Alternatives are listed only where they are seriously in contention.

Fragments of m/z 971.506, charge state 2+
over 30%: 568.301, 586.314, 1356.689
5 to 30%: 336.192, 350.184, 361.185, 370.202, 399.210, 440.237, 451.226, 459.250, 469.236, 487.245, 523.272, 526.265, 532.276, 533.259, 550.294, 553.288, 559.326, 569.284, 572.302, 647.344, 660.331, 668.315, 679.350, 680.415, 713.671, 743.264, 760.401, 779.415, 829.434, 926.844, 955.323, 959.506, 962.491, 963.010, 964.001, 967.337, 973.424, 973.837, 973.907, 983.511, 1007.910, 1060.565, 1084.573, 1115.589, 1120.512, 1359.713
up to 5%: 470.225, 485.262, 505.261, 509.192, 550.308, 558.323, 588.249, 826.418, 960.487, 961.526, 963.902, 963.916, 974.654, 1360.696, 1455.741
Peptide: GLNTTVPSGGVVTVESTPAR (90%)
Molecular formula: C82H140N24O30
Calculated monoisotopic mass: 1941.0167 Da
Matched intensity: 54%
Backbone bonds with an ion: 6 of 19
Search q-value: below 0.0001
Precursor neutral mass: 1940.997 Da
Fragment assignments: [(459.250, "a5"), (469.236, "b5-H2O"), (470.225, "b5-NH3"), (487.245, "b5"), (558.323, "a6"), (568.301, "b6-H2O"), (569.284, "b6-NH3"), (586.314, "b6"), (660.331, "y6"), (829.434, "y17 2+"), (959.506, "y9"), (962.491, "precursor-H2O 2+"), (963.010, "precursor-NH3 2+"), (983.511, "b11"), (1115.589, "y11"), (1356.689, "y14"), (1455.741, "y15")]

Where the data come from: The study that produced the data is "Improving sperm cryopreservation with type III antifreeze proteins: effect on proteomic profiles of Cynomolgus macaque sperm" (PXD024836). The proteins were cleaved with trypsin. Data acquired on timsTOF Pro.